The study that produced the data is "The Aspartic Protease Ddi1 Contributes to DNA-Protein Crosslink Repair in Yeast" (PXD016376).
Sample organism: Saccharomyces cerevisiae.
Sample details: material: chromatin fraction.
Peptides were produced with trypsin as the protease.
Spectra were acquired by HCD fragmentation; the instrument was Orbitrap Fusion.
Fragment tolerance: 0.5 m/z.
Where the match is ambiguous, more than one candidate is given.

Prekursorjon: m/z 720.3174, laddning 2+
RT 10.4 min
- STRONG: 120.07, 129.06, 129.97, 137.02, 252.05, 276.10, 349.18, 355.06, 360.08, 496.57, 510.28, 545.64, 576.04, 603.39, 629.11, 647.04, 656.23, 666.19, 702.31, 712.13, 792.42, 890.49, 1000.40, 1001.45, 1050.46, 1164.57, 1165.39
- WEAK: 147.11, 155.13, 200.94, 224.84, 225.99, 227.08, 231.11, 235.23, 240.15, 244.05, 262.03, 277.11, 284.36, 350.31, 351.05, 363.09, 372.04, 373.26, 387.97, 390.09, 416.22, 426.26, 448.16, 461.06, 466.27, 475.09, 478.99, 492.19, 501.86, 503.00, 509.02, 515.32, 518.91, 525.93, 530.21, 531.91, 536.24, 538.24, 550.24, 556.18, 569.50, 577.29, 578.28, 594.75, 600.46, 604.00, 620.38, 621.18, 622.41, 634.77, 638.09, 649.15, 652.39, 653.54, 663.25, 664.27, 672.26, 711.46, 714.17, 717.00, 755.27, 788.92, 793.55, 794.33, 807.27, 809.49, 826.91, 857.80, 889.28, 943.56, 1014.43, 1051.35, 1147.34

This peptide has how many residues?
Residues: 12.

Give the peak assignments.
147.11 y1+ +K, 262.03 y2+ +D, 349.18 y3+ +S, 448.16 y4+ +V, 577.29 y5+ +E, 1050.46 y9+, 1164.57 y10+ +N, 647.04 y11++ +K, 276.10 b2+ +FK, 390.09 b3+ +N, 129.06 y1-H2O+, 244.05 y2-H2O+, 1051.35 y9+ isotope, 1165.39 y10+ isotope

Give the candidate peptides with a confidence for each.
FKNEDNDEVSDK
Certainty: 0.99
Close rivals: none in contention

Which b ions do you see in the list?
b2 and b3.

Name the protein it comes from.
Catalase T (CTT1, P06115), residues 425 to 436.

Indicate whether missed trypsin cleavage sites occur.
1, on the C-terminal side of K2.